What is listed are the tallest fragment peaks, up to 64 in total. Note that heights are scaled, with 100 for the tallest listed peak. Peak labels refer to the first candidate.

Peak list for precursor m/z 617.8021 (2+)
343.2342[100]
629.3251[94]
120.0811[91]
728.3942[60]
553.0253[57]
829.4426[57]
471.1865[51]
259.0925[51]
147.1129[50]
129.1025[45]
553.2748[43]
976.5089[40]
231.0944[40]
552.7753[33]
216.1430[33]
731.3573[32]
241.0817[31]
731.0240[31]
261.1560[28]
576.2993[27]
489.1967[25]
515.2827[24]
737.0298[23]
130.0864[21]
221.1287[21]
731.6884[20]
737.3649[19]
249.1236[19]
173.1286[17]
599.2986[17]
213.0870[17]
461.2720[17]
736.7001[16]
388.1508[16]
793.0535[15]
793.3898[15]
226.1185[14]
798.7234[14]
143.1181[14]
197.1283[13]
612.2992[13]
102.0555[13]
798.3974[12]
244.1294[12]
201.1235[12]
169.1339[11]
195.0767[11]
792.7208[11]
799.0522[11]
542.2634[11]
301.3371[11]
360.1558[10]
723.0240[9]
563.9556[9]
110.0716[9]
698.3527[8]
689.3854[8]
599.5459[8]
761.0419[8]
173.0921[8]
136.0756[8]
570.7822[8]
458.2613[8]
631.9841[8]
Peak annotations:
102.0555 a1
120.0811 immonium F
129.1025 y1-H2O
130.0864 y1-NH3
147.1129 y1
169.1339 internal-PV-CO
173.1286 internal-TV-CO
197.1283 internal-PV
201.1235 internal-TV
213.0870 internal-DP
221.1287 internal-FT-CO
231.0944 a2
241.0817 b2-H2O
249.1236 internal-FT
259.0925 b2
343.2342 y3
388.1508 b3-H2O
458.2613 y4
489.1967 b4-H2O
515.2827 y5
553.2748 y10(2+)
612.2992 y6-NH3
629.3251 y6
728.3942 y7
829.4426 y8
976.5089 y9
Likeliest peptide: EEFTVNGDPVK, near certain
Chemical formula: C54H83N13O20; Theoretical neutral mass: 1233.5877 Da; Share of listed intensity explained: 59%; Backbone bonds with an ion: 9 of 10; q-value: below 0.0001; Taxon: Mus musculus; Order not fixed by the main ion series: P9-V10

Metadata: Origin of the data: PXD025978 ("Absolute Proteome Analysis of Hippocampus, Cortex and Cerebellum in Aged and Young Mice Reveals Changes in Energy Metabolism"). Species: Mus musculus. Experimental condition: strain: C57BL/10J; extract: SDS lysate, MED FASP LysC and trypsin digest. The proteins underwent trypsin digestion. The mass spectrometer used was Q Exactive HF, with HCD as the fragmentation method.